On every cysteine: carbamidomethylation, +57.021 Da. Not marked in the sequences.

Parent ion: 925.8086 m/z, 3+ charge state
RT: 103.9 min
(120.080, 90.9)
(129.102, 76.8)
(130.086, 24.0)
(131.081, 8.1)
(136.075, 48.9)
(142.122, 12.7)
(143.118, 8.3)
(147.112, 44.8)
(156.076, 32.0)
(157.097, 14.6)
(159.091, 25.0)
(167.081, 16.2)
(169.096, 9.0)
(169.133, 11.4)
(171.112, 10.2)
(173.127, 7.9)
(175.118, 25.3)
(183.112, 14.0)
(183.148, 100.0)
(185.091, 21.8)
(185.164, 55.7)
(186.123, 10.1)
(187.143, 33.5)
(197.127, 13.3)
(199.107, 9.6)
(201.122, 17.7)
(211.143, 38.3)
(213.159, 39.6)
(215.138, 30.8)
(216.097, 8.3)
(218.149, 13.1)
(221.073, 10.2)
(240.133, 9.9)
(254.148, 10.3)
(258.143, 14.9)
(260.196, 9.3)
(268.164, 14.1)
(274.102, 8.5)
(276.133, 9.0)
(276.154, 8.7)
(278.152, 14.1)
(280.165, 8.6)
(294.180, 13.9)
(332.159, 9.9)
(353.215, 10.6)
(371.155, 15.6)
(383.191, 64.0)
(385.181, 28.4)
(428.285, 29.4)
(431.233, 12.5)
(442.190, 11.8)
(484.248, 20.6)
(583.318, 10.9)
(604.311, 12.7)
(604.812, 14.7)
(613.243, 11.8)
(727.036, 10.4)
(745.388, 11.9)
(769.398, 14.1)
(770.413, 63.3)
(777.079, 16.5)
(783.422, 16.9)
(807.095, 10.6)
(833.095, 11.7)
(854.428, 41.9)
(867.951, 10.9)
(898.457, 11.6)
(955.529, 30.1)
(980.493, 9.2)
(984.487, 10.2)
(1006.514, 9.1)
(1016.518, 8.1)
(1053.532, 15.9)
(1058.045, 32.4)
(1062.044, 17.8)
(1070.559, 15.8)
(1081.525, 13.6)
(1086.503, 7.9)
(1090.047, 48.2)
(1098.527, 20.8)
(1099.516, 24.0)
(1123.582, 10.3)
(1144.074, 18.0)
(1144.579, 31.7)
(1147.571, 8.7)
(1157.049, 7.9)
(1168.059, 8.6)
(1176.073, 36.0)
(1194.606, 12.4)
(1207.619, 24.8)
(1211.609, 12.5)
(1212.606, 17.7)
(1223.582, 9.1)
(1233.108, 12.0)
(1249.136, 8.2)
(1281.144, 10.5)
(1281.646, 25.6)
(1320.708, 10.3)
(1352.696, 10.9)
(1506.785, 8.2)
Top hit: LTPIGDPTM(+15.99)VVEWLHDGKPLEAANR (confidence 99%)
Mods: oxidation on M9; Theoretical neutral mass: 2774.4062 Da; Precursor mass error: -0.8 ppm; Explained intensity: 37%; Bonds covered: 13 of 24; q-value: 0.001; Organism: Mus musculus; Order taken from the database: L1-T2, P3-I4, P7-V10, V11-E12, G17-K18, P19-E21, A22-N24
Fragment assignments: 383.191 int PIGD; 770.413 y7; 1090.047 y19^2; 854.428 y23^3; 1176.073 y21^2; 187.143 a2; 1058.045 y19-CH4SO^2; 1144.579 y21-CH4SO^2 iso1; 215.138 b2; 955.529 y9; 1281.646 y23^2 iso1; 175.118 y1; 159.091 immonium W; 1207.619 y11; 1144.074 y21-CH4SO^2; 1053.532 y10-NH3; 1070.559 y10; 371.155 int GDPT; 604.812 y11^2 iso1; 268.164 int PIG; 294.180 b3-H2O; 1081.525 y19-NH3^2; 197.127 b2-H2O; 604.311 y11^2; 431.233 y4; 745.388 y13-NH3^2; 867.951 y15^2; 1281.144 y23^2; 1320.708 y12; 1147.571 y20^2; 1249.136 y23-CH4SO^2; 1506.785 y13

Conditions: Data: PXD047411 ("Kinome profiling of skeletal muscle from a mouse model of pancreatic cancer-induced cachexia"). Sample species: Mus musculus. Sample conditions: strain: C57BL/6J; material: quadriceps muscle; extract: multiplexed kinase inhibitor bead enrichment. The digesting enzyme was trypsin. MS2 spectra: HCD, acquired on Q Exactive HF.